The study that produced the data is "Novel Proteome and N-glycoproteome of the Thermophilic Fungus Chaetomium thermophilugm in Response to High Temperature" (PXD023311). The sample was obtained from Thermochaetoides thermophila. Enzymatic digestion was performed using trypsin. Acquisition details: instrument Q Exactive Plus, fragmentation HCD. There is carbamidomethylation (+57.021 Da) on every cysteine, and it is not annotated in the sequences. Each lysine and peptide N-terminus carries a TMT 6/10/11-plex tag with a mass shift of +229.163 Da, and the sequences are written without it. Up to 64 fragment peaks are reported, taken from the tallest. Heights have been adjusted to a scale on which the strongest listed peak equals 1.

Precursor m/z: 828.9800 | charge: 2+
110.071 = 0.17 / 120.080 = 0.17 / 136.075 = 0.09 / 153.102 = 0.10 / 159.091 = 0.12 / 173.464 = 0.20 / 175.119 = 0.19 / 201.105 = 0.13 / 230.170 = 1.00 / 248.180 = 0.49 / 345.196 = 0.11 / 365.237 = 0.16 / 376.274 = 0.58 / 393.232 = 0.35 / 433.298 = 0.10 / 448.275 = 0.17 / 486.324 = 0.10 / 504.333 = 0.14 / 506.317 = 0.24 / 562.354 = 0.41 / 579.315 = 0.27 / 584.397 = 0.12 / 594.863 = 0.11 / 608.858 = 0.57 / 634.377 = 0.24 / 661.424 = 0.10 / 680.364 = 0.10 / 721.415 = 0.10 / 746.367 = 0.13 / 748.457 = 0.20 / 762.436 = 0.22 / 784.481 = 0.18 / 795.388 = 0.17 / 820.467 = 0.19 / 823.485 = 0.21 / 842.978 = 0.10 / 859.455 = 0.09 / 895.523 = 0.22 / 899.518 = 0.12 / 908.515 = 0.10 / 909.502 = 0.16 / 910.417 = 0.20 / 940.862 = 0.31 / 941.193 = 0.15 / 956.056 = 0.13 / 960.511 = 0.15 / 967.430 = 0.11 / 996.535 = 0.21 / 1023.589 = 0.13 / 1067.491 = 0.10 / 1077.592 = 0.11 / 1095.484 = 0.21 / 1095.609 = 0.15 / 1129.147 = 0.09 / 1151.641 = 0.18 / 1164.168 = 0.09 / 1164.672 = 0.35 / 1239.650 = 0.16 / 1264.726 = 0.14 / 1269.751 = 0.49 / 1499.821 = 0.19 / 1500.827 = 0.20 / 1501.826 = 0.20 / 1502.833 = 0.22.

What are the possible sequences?
YIQQFSVWK (99%)

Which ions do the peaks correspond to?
[(230.170, "cleaved tag"), (376.274, "y_1"), (562.354, "y_2"), (393.232, "b_1"), (506.317, "b_2"), (634.377, "b_3"), (762.436, "b_4"), (895.523, "y_5"), (996.535, "b_6"), (748.457, "y_4"), (820.467, "parent-NH3++"), (1151.641, "y_7"), (120.080, "F immonium"), (365.237, "a_1"), (909.502, "b_5"), (1095.609, "b_7"), (1264.726, "y_8"), (1023.589, "y_6"), (159.091, "W immonium"), (1077.592, "b_7-H2O"), (661.424, "y_3"), (136.075, "Y immonium")]

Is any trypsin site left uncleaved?
There are none.

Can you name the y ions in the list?
y1, y2, y3, y4, y5, y6, y7 and y8.

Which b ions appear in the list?
b1, b2, b3, b4, b5, b6 and b7.